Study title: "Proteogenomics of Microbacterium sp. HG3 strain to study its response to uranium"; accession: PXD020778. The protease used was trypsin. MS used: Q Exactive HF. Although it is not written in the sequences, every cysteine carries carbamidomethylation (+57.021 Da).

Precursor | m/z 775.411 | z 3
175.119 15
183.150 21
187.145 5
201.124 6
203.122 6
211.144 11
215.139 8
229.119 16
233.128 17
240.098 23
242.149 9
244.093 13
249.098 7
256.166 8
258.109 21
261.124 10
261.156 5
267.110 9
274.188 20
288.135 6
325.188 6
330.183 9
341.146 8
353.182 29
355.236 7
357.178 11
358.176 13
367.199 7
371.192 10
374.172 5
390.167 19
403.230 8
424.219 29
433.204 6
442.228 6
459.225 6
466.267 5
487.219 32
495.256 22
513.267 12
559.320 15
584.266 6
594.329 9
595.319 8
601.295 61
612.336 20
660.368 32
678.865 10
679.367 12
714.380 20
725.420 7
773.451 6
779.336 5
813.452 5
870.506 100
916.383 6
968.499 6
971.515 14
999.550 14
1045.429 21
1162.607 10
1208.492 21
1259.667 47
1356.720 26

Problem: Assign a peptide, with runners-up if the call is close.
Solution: EQLAAVLDQPPYEPITGVEVR
P(correct): 0.99

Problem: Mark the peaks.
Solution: 175.119 y1, 183.150 internal PI-CO, 187.145 internal IT-CO, 201.124 internal LD-CO, 211.144 internal PI, 215.139 internal IT, 229.119 internal LD, 233.128 internal PY-CO, 240.098 b2-H2O, 242.149 internal QL, 244.093 internal DQ, 256.166 internal LAA, 258.109 b2, 261.124 internal PY, 274.188 y2, 341.146 internal DQP, 353.182 b3-H2O, 355.236 internal LAAV, 357.178 internal LDQ, 358.176 internal PPY, 371.192 b3, 390.167 internal PYE, 403.230 y3, 424.219 b4-H2O, 442.228 b4, 487.219 internal PPYE, 495.256 b5-H2O, 513.267 b5, 559.320 y5, 594.329 b6-H2O, 612.336 b6, 660.368 y6, 678.865 y12²⁺, 679.367 y12²⁺+i, 725.420 b7, 773.451 y7, 870.506 y8, 968.499 b9, 999.550 y9, 1162.607 b11, 1259.667 y11, 1356.720 y12
Probable second peptide in the scan: EHPEFFEEYFGTVIPAGDNK, 3+, precursor 776.03. Ions: 261.156 y2, 267.110 b2, 433.204 y4, 601.295 y6, 714.380 y7, 813.452 y8, 916.383 b7, 971.515 y10, 1045.429 b8, 1208.492 b9